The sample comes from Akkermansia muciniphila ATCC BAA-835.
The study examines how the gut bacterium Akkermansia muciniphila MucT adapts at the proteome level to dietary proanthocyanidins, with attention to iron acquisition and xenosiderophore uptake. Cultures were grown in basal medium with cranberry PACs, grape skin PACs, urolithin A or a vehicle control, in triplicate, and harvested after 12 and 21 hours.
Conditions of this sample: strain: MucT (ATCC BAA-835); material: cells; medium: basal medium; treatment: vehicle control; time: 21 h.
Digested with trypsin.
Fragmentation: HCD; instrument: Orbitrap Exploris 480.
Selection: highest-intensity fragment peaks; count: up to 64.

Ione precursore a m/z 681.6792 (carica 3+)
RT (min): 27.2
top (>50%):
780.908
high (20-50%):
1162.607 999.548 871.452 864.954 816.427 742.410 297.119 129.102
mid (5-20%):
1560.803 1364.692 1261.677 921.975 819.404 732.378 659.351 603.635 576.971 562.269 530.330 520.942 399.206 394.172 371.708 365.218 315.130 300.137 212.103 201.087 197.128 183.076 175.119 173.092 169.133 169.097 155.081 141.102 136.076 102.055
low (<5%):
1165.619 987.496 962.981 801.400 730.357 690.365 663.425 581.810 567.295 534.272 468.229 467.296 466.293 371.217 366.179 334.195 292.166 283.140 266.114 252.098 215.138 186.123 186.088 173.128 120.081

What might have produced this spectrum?
EANPAPVCVYKEPDLIER [firm, 99%]

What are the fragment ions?
175.119 is y(1), 530.330 is y(4), 742.410 is y(6), 371.708 is y(6)(2+), 871.452 is y(7), 999.548 is y(8), 1162.607 is y(9), 581.810 is y(9)(2+), 1261.677 is y(10), 1364.692 is y(11), 732.378 is y(12)(2+), 1560.803 is y(13), 780.908 is y(13)(2+), 816.427 is y(14)(2+), 864.954 is y(15)(2+), 576.971 is y(15)(3+), 921.975 is y(16)(2+), 201.087 is b(2), 315.130 is b(3), 183.076 is b(2)-18, 297.119 is b(3)-18, 394.172 is b(4)-18, 102.055 is a(1), 173.092 is a(2), 141.102 is internal PA-28, 169.097 is internal PA, 169.133 is internal PV-28, 186.088 is internal AN, 197.128 is internal PV, 212.103 is internal NP, 283.140 is internal ANP, 292.166 is internal YK, 300.137 is internal PVC, 365.218 is internal PAPV, 399.206 is internal PVCV, 468.229 is internal PAPVC, 562.269 is internal PVCVY, 567.295 is internal PAPVCV, 690.365 is internal PVCVYK, 136.076 is imm(Y)